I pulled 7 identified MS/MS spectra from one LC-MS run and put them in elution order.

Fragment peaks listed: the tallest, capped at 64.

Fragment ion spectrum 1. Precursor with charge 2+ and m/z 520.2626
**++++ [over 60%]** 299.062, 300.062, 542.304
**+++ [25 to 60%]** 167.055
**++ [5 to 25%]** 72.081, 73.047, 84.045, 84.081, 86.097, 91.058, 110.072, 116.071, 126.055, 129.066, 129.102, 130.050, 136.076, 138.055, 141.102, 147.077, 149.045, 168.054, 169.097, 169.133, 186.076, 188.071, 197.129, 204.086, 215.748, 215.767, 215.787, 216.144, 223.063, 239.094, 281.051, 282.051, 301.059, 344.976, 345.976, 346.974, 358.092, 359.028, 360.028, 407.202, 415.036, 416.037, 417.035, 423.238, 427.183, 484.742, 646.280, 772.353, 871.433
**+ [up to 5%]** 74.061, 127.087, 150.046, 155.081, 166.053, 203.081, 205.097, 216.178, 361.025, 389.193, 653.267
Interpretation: APVDDPRAAQ
Confidence: 90%
Close rivals: none found
Assignments: y5 (542.304) | imm. V (72.081) | b2 (169.097) | a2 (141.102) | y9^2 (484.742) | y7 (772.353) | imm. Q-NH3 (84.045) | internal-PVDD (427.183) | y8 (871.433) | y1-NH3 (130.050) | y1 (147.077) | y1-H2O (129.066)

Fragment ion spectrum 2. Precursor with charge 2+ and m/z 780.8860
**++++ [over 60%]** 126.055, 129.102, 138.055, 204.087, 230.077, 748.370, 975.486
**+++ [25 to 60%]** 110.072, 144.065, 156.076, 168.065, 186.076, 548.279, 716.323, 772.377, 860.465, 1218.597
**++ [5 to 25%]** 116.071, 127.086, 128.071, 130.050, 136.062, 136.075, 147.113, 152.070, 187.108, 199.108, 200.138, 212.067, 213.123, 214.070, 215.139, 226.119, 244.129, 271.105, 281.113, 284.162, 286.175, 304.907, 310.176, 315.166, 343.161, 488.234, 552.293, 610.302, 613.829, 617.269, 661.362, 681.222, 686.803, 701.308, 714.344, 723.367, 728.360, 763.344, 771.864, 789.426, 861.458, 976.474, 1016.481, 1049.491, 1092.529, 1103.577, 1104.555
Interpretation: DNIDKDAQIRSQAS
Confidence: 99%
Close rivals: none found
Assignments: b2 (230.077) | y9 (975.486) | y8 (860.465) | y11 (1218.597) | y5 (548.279) | precursor-NH3^2 (772.377) | y6 (661.362) | y10 (1103.577) | y13^2 (723.367) | y10^2 (552.293) | y7 (789.426) | b6 (701.308) | b13^2 (728.360) | b3 (343.161) | precursor-H2O^2 (771.864) | a3 (315.166) | b2-H2O (212.067)

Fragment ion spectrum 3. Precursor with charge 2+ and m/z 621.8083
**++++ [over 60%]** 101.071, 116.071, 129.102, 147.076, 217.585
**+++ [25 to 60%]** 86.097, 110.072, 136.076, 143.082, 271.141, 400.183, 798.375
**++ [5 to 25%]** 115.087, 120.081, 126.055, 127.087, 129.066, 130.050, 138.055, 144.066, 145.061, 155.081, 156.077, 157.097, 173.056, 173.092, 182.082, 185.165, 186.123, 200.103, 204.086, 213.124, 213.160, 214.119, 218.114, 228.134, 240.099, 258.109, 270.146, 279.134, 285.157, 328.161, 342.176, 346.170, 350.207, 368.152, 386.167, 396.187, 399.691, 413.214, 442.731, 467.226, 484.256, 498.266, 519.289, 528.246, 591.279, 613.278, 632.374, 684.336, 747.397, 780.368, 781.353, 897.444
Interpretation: AAQEQGVGGVQAAG
Confidence: 99%
Close rivals: none found
Assignments: imm. Q (101.071) | y2 (147.076) | b2 (143.082) | b3 (271.141) | b9 (798.375) | b4 (400.183) | y3-H2O (200.103) | a2 (115.087) | b10 (897.444) | internal-QGVG (342.176) | y2-H2O (129.066) | internal-GVG (214.119) | b7 (684.336) | y3 (218.114) | y4-H2O (328.161) | internal-QEQ (386.167) | internal-QGV (285.157) | b5 (528.246) | b9-H2O (780.368) | b9-NH3 (781.353) | y4 (346.170)

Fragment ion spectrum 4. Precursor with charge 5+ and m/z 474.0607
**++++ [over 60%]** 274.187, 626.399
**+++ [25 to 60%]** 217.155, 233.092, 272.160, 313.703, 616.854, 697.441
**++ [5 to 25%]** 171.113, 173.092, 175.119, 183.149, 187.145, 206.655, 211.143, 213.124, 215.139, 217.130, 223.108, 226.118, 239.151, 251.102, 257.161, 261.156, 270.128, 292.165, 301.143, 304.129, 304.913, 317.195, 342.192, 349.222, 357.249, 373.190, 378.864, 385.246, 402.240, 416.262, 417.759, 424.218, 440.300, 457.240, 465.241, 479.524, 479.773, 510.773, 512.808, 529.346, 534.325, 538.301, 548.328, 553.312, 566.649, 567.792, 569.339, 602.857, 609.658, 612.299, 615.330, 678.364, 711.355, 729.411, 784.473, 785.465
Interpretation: VRALEWIRAHPQKEEVYKN
Confidence: 99%
Close rivals: none found
Assignments: b10^2 (616.854) | b5 (569.339) | y9^3 (378.864) | b8^2 (512.808) | y3 (424.218) | b9^2 (548.328) | y2 (261.156) | b12^2 (729.411) | b4 (440.300) | b2-NH3 (239.151) | y9^2 (567.792) | b15^3 (615.330)

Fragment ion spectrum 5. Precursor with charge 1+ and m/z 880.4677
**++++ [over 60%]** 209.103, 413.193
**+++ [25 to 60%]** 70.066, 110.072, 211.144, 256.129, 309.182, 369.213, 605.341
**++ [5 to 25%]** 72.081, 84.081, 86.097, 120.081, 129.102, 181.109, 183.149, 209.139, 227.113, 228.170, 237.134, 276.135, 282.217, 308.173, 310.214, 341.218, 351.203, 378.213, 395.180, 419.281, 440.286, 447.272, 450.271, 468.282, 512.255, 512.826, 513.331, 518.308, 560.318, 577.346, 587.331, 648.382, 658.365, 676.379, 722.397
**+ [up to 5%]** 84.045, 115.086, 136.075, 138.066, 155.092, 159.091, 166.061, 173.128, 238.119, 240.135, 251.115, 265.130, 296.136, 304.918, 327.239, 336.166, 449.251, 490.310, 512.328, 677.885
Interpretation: SAPLVHAW
Confidence: 95%
Close rivals: none found
Assignments: y3 (413.193) | internal-HA (209.103) | imm. H (110.072) | b4 (369.213) | b6 (605.341) | b3 (256.129) | imm. P (70.066) | internal-PL (211.144) | internal-PLVHA (518.308) | b5 (468.282) | internal-VH (237.134) | internal-PLVH (447.272) | internal-PLV (310.214) | b7 (676.379) | y6 (722.397) | a6 (577.346) | a4 (341.218) | internal-VHA (308.173) | b6-H2O (587.331) | b5-H2O (450.271) | internal-PL-CO (183.149) | y3-H2O (395.180) | b4-H2O (351.203) | imm. L/I (86.097) | y2 (276.135) | internal-HA-CO (181.109) | a7 (648.382) | internal-VH-CO (209.139) | a5 (440.286) | b7-H2O (658.365) | imm. V (72.081) | imm. W (159.091)

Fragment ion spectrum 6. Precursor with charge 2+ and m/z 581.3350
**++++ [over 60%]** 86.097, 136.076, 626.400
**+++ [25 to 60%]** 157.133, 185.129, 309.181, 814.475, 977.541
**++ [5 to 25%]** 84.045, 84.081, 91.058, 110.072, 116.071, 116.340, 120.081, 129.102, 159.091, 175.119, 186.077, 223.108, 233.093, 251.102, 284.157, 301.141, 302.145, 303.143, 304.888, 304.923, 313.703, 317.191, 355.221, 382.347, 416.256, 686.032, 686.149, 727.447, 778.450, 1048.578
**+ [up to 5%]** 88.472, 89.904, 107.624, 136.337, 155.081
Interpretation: LAYSTPLVAAR
Confidence: 99%
Close rivals: none found
Assignments: imm. Y (136.076) | imm. L/I (86.097) | y6 (626.400) | a2 (157.133) | y8 (814.475) | b2 (185.129) | y9 (977.541) | y7 (727.447) | y7-H2O^2 (355.221) | y1 (175.119) | y6^2 (313.703) | internal-YS-H2O (233.093) | y10 (1048.578) | y4 (416.256) | y3 (317.191) | internal-YS (251.102) | internal-YS-CO (223.108)

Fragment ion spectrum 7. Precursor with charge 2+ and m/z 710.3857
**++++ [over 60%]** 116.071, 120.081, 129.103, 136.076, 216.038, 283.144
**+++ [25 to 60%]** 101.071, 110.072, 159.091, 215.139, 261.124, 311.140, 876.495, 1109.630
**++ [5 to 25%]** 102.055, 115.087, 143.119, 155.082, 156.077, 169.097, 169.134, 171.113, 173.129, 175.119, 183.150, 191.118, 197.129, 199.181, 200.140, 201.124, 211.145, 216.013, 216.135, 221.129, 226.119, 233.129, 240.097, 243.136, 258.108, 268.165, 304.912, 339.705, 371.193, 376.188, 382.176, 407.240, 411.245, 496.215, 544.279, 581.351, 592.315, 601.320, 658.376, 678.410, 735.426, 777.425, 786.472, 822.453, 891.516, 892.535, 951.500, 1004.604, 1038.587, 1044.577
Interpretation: IEQVAVHVPAPYP
Confidence: 85%
Close rivals: none found
Assignments: imm. Y (136.076) | y1 (116.071) | imm. H (110.072) | y2-H2O (261.124) | imm. Q (101.071) | b8 (876.495) | a2 (215.139) | imm. E (102.055) | b7 (777.425) | b10 (1044.577) | b2 (243.136) | y3 (376.188) | y5 (544.279) | internal-VAVH (407.240) | b3 (371.193) | internal-VPA (268.165)

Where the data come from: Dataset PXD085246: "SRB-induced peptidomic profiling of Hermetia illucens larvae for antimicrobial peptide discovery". Species: Hermetia illucens. The study looks for antimicrobial peptides that black soldier fly larvae make when challenged with the sulfate-reducing bacterium Desulfovibrio vulgaris. Fifth-instar larvae injected with D. vulgaris were compared with untreated control larvae by peptidomics, and upregulated peptides were screened as antimicrobial candidates. Experimental condition: material: whole larvae; time: fifth-instar larvae, 24 h after challenge; treatment: untreated control; extract: 8 M urea lysate, ultrafiltration filtrate (peptides). Enzyme field: none; sample not digested. Which instrument and fragmentation? Q Exactive HF-X and HCD.